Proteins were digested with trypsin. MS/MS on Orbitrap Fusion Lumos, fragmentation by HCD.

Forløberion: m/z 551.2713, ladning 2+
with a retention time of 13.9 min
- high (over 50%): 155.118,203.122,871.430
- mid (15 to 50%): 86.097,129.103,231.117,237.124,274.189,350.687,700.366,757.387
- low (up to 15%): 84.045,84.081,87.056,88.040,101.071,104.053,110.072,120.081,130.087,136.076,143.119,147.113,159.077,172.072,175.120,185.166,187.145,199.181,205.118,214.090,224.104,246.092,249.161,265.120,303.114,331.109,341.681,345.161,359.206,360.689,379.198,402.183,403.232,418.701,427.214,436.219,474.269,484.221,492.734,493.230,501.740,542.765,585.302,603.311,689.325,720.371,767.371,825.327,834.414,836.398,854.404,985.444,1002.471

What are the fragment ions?
y1 +R = 175.120, y2 +V = 274.189, y3 +E = 403.232, y4 +A = 474.269, y5 +E = 603.311, y6 +P = 700.366, y6^2 = 350.687, y7 +G = 757.387, y7^2 = 379.198, y8 +N = 871.430, y8^2 = 436.219, y9 +M = 1002.471, y9^2 = 501.740, b2 +VM = 231.117, b3 +N = 345.161, b4 +G = 402.183, y5-H2O = 585.302, y6-H2O^2 = 341.681, y8-NH3 = 854.404, y8-H2O^2 = 427.214, y9-NH3 = 985.444, y9-H2O^2 = 492.734, y9-NH3^2 = 493.230, a2 = 203.122, p-NH3^2 = 542.765, internal NG = 172.072, internal MN = 246.092, internal MNG = 303.114, imm. E-H2O = 84.045, imm. N = 87.056, imm. M = 104.053

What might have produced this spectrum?
VMNGPEAEVR [secure]

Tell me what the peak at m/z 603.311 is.
m/z 603.311 is labelled y5, which refers to the last 5 residues (EAEVR), charge 1+.

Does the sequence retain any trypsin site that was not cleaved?
No missed cleavages.

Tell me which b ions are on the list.
b2, b3 and b4.

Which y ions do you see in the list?
y1, y2, y3, y4, y5, y6, y7, y8 and y9.